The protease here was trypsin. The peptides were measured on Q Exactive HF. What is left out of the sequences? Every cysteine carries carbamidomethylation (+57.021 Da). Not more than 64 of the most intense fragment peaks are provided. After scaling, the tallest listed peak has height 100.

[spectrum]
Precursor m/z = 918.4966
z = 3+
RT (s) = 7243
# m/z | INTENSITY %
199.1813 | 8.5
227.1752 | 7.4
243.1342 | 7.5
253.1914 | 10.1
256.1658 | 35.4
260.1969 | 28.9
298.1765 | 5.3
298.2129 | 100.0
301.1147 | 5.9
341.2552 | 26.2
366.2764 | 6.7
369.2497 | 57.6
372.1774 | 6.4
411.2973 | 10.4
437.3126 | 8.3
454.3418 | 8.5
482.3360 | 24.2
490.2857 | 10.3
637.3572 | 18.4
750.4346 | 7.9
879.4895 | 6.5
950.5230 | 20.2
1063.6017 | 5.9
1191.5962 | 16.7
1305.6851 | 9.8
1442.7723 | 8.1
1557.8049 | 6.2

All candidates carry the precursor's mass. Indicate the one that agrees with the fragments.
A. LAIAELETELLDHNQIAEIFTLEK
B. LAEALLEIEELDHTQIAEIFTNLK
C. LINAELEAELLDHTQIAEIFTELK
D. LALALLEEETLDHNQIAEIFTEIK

Option D: LALALLEEETLDHNQIAEIFTEIK. The b and y ions that match come to 11 for A, 1 for B, 8 for C and 13 for D.

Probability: 99%
Assignments:
- 199.1813: int LL-CO
- 227.1752: int LL
- 243.1342: int LE
- 256.1658: int ALA
- 260.1969: y2
- 298.2129: b3
- 341.2552: a4
- 369.2497: b4
- 372.1774: int LEE
- 411.2973: int LALL
- 454.3418: a5
- 482.3360: b5
- 490.2857: y4
- 637.3572: y5
- 750.4346: y6
- 879.4895: y7
- 950.5230: y8
- 1063.6017: y9
- 1305.6851: y11
- 1442.7723: y12
- 1557.8049: y13